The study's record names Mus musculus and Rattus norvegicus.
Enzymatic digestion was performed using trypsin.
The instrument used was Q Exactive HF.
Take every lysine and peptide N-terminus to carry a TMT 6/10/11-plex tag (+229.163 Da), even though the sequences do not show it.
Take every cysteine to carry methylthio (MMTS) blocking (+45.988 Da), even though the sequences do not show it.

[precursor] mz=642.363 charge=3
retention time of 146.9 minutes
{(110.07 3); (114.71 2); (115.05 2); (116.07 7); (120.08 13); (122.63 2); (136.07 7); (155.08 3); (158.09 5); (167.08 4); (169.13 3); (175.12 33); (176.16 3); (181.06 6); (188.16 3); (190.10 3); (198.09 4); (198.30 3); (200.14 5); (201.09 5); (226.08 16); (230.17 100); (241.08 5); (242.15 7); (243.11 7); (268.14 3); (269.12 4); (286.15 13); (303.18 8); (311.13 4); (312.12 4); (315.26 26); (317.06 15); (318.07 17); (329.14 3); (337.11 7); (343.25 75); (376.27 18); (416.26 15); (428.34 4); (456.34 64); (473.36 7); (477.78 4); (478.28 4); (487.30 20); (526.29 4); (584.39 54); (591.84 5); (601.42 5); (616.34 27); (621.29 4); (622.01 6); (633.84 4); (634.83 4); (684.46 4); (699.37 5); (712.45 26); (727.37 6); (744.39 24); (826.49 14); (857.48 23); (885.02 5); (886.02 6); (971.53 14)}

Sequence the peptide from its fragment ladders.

From precursor m/z 642.363 and charge 3+, the neutral mass comes to 1924.067 Da.

Reading the y ions from the C-terminus, with water plus a proton (19.018) as the start:
y1 175.12: +156.10 = R
y2 303.18: +128.06 = Q
y3 416.26: +113.08 = L/I
y4 487.30: +71.04 = A
y5 616.34: +129.04 = E
y6 744.39: +128.05 = Q
y7 857.48: +113.09 = L/I
y8 971.53: +114.05 = N
From the final y ion to the whole peptide (MH+): 953.54 = an unassigned stretch

The b ladder begins at 1.007 (a proton) and is read from the N-terminus:
b1 343.25: +342.24 = L/I with the terminal +229.16
b2 456.34: +113.09 = L/I
b3 584.39: +128.05 = Q
b4 712.45: +128.06 = Q
b5 826.49: +114.04 = N

Between the cleavages of b 826.49 and y 971.53, by the precursor mass: 128.06 = Q

The peptide assignment is LLQQNQNLQEALQR, for which the calculated mass is 1924.069 Da. The masses do not tell L from I, so that choice is not read from the ladders.

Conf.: 0.99
Peaks accounted for:
y1-NH3 158.09
y1 175.12
internal-EA 201.09
whole tag 230.17
internal-LQ 242.15
internal-QN 243.11
y2-NH3 286.15
y2 303.18
internal-QEA-H2O 311.13
a1 315.26
internal-QEA 329.14
b1 343.25
y3 416.26
a2 428.34
b2 456.34
y4 487.30
b3 584.39
y5 616.34
a4 684.46
b4 712.45
y6-NH3 727.37
y6 744.39
b5 826.49
y7 857.48
y8 971.53